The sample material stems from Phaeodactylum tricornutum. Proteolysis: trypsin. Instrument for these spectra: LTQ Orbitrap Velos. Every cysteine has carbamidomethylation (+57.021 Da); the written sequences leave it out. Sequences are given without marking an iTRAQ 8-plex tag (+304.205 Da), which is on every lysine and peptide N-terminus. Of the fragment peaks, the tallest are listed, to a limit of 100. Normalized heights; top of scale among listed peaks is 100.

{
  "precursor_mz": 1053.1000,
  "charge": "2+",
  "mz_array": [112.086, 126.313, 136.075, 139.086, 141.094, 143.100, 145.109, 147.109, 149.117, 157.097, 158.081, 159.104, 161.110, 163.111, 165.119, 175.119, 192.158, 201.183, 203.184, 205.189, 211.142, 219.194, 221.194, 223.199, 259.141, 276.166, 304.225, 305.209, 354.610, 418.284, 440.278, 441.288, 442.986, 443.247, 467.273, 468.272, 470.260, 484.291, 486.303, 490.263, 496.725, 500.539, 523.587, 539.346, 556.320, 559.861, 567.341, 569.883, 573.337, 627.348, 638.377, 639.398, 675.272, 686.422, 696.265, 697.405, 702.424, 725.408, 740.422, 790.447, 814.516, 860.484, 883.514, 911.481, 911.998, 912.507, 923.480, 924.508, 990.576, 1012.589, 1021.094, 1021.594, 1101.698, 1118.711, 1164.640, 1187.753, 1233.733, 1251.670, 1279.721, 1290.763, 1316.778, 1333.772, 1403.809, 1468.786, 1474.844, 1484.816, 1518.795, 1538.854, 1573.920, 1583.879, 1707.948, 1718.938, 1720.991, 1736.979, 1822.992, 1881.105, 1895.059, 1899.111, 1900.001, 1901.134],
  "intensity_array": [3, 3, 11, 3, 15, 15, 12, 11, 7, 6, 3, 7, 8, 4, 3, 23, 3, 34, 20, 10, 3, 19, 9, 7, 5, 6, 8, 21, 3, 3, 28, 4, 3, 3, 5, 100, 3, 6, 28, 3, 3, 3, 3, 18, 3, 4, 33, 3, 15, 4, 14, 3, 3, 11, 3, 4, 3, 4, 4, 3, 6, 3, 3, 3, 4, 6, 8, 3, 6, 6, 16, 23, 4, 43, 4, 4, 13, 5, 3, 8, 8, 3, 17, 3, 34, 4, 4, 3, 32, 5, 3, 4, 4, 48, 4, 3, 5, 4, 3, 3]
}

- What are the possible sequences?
  YVASM(ox)DKLSPITR [confident, 99%]

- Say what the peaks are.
  m/z 468.27: b1
m/z 1118.71: y7
m/z 1474.84: y11-CH4SO
m/z 567.34: b2
m/z 1573.92: y12-CH4SO
m/z 486.30: y4
m/z 440.28: a1
m/z 175.12: y1
m/z 1021.59: prec-CH4SO^2+ 13C
m/z 305.21: tag ion
m/z 539.35: a2
m/z 1403.81: y10-CH4SO
m/z 1021.09: prec-CH4SO^2+
m/z 573.34: y5
m/z 638.38: b3
m/z 1233.73: y8
m/z 686.42: y6
m/z 136.08: immonium Y
m/z 1316.78: y9-CH4SO
m/z 276.17: y2
m/z 259.14: y2-NH3
m/z 559.86: y7^2+
m/z 1101.70: y7-NH3
m/z 725.41: b4
m/z 112.09: immonium R-NH3
m/z 556.32: y5-NH3
m/z 1538.85: y11